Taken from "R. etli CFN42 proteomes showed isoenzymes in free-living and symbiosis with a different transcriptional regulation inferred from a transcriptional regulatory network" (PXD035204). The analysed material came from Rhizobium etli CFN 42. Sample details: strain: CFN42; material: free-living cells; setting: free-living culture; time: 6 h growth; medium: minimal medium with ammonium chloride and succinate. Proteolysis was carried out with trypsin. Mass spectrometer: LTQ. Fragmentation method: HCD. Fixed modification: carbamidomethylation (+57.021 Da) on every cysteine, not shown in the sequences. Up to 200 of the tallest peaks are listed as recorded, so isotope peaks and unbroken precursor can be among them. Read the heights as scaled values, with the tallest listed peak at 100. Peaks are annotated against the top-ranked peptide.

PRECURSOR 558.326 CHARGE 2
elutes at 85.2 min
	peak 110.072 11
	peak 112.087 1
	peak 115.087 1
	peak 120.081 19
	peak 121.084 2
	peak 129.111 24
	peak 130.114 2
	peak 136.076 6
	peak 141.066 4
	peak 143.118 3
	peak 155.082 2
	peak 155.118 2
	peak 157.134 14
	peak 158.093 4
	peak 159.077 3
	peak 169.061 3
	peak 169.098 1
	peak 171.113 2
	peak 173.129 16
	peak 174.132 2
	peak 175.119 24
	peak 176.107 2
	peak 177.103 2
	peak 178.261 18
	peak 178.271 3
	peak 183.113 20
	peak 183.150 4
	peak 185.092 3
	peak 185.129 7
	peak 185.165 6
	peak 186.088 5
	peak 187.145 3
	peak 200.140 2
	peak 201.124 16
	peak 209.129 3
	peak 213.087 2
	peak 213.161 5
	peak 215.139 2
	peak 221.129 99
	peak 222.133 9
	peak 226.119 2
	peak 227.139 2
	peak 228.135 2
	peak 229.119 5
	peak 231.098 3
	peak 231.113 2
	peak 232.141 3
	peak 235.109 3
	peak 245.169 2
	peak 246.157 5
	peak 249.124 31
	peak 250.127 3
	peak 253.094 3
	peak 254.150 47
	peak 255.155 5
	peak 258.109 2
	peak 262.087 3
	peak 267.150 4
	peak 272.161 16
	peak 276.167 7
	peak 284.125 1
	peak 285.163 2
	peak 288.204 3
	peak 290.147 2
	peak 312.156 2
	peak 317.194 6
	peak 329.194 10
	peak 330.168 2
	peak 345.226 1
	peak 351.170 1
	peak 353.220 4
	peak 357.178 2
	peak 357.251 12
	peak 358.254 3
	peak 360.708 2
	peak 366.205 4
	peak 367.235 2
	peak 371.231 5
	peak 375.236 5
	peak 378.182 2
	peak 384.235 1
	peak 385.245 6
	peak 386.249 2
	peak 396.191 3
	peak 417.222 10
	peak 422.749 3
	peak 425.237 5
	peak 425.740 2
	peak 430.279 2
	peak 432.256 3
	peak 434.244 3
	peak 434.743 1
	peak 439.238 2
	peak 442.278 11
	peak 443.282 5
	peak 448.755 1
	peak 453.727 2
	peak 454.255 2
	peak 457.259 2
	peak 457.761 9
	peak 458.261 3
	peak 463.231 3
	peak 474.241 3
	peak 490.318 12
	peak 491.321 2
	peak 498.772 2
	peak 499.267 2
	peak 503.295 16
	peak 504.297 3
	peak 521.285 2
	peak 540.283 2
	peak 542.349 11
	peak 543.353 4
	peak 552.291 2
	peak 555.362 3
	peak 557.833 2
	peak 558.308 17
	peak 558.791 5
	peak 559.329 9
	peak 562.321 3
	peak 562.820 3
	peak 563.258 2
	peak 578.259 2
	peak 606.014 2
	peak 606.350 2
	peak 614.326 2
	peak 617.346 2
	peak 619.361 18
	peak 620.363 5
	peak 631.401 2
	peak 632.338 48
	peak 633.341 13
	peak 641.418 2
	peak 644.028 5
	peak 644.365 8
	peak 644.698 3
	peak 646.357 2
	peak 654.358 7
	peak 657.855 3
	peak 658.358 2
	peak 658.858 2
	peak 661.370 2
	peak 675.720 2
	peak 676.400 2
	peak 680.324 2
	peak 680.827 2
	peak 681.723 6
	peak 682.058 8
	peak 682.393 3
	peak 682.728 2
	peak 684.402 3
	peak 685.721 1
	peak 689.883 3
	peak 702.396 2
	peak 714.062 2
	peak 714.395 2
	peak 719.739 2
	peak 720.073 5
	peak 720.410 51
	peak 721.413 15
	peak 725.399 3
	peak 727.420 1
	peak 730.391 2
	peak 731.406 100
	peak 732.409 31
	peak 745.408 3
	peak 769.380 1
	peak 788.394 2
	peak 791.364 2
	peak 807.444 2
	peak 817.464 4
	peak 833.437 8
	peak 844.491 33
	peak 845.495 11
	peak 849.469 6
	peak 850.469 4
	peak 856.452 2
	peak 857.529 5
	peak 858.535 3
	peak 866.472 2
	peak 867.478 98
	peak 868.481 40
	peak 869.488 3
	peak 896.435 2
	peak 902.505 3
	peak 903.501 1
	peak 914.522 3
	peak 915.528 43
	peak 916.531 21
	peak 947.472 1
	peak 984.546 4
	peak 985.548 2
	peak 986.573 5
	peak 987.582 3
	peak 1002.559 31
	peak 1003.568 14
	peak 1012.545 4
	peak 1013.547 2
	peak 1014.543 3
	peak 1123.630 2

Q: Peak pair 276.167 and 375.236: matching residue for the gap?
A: The gap is 99.069, which matches valine (V), residue mass 99.068.

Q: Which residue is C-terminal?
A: R, arginine.

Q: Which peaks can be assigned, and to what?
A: y1 = 175.119 | y2 = 276.167 | y3 = 375.236 | y4 = 503.295 | y5 = 632.338 | y6 = 731.406 | y6++ = 366.205 | y7 = 844.491 | y7++ = 422.749 | y8 = 915.528 | y9 = 1002.559 | b2 = 201.124 | b3 = 272.161 | b4 = 385.245 | y1-NH3 = 158.093 | y5-H2O = 614.326 | y9-H2O = 984.546 | b2-H2O = 183.113 | b3-H2O = 254.150 | b4-H2O = 367.235 | a2 = 173.129 | a4 = 357.251 | internal VEQ = 357.178 | internal SAIV = 371.231 | R-NH3 immonium = 112.087 | a2 13C = 174.132 | b3-H2O 13C = 255.155 | a4 13C = 358.254 | b4 13C = 386.249 | y4 13C = 504.297 | y5 13C = 633.341 | y6 13C = 732.409 | y7 13C = 845.495 | y8 13C = 916.531 | y9-H2O 13C = 985.548 | y9 13C = 1003.568

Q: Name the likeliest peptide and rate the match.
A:
* LSAIVEQVTR (high)

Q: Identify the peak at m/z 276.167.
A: The ion observed at m/z 276.167 is y2. It represents the last 2 residues (TR), charge 1+.

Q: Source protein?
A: Probable phosphate transporter (Pit) regulator protein (RHE_CH00947, Q2KBM8), residues 144 to 153.

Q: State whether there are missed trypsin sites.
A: None.